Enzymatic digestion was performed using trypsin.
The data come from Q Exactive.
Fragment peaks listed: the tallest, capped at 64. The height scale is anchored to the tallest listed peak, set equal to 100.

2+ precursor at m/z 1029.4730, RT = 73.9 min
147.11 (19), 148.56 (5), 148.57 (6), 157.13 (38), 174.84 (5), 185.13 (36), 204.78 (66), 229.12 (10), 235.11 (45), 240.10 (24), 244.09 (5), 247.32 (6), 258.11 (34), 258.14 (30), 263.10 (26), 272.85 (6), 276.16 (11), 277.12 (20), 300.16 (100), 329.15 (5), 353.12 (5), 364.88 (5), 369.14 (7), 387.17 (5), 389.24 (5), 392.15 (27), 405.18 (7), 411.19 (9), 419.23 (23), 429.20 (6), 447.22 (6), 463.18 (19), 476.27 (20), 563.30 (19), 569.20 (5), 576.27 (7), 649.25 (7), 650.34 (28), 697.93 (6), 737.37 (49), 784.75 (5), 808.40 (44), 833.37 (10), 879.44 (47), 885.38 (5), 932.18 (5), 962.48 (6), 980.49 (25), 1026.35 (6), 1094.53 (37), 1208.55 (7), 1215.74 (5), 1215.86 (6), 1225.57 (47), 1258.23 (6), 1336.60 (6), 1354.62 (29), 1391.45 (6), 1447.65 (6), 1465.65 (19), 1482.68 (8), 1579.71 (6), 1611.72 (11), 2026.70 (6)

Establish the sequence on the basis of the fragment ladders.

In neutral form, the 2+ precursor at m/z 1029.4730 has a mass of 2056.931 Da.

For the y series, read from the C-terminus and start from water plus a proton (19.018):
y1 147.11: +128.09 = K
y2 276.16: +129.05 = E
y3 389.24: +113.08 = L/I
y4 476.27: +87.03 = S
y5 563.30: +87.03 = S
y6 650.34: +87.04 = S
y7 737.37: +87.03 = S
y8 808.40: +71.03 = A
y9 879.44: +71.04 = A
y10 980.49: +101.05 = T
y11 1094.53: +114.04 = N
y12 1225.57: +131.04 = M
y13 1354.62: +129.05 = E
y14 1482.68: +128.06 = Q
y15 1611.72: +129.04 = E
Final y -> MH+: 446.22 = a stretch that the mass alone does not identify

b series, read from the N-terminus, starting from a proton (1.007):
b2 185.13: +184.12 = a gap that may be A + L/I (this step gives no order)
b3 300.16: +115.03 = D
b4 447.22: +147.06 = F
b5 576.27: +129.05 = E
b7 833.37: +257.10 = a gap that may be A + W, or C(+57.02) + P, or E + Q (this step gives no order)

Reading, N- to C-terminus: {184.12}DFEQEMNTAASSSSLEK (unresolved stretches are given as masses). L stands for leucine or isoleucine, which have the same mass.

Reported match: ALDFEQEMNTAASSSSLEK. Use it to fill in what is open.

AL weighs 184.121, for the gap of 184.12.
Its calculated mass is 2056.926 Da, and the precursor gives 2056.931.

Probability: 0.99
Ions assigned: 147.11 (y1), 157.13 (a2), 185.13 (b2), 229.12 (internal-LD), 235.11 (internal-DF-CO), 240.10 (internal-EQ-H2O), 258.11 (internal-EQ), 258.14 (y2-H2O), 263.10 (internal-DF), 276.16 (y2), 277.12 (internal-FE), 300.16 (b3), 387.17 (internal-FEQ-H2O), 389.24 (y3), 392.15 (internal-DFE), 405.18 (internal-FEQ), 419.23 (a4), 447.22 (b4), 476.27 (y4), 563.30 (y5), 576.27 (b5), 650.34 (y6), 737.37 (y7), 808.40 (y8), 833.37 (b7), 879.44 (y9), 962.48 (y10-H2O), 980.49 (y10), 1094.53 (y11), 1208.55 (y12-NH3), 1225.57 (y12), 1336.60 (y13-H2O), 1354.62 (y13), 1465.65 (y14-NH3), 1482.68 (y14), 1611.72 (y15)